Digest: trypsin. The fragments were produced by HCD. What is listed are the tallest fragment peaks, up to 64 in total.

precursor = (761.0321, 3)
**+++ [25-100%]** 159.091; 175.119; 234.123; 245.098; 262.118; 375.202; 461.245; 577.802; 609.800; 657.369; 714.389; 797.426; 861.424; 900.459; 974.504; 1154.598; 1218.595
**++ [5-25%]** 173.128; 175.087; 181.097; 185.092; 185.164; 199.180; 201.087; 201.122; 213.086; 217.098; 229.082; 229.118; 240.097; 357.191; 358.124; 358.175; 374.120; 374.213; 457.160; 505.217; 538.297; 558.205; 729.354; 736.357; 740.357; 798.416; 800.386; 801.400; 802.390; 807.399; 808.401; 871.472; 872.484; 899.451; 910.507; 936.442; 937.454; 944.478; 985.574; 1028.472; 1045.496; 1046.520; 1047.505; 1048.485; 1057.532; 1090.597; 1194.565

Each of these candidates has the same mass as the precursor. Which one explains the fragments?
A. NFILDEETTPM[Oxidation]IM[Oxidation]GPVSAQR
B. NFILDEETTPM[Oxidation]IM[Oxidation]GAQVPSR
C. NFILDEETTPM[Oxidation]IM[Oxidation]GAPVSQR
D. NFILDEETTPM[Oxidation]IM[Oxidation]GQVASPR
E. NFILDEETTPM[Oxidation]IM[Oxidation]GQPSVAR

NFILDEETTPM[Oxidation]IM[Oxidation]GPVSAQR, option A.

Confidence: 0.99
Peaks accounted for: 175.119: y1, 374.213: y3, 461.245: y4, 657.369: y6, 714.389: y7, 861.424: y8, 974.504: y9, 1218.595: y11, 609.800: y11^2+, 262.118: b2, 375.202: b3, 797.426: y8-CH4SO, 910.507: y9-CH4SO, 1154.598: y11-CH4SO, 577.802: y11-CH4SO^2+, 357.191: b3-H2O, 358.175: b3-NH3, 234.123: a2, 201.122: LD-CO internal, 229.118: LD internal, 374.120: DEE internal, 505.217: PM[Oxidation]IM[Oxidation] internal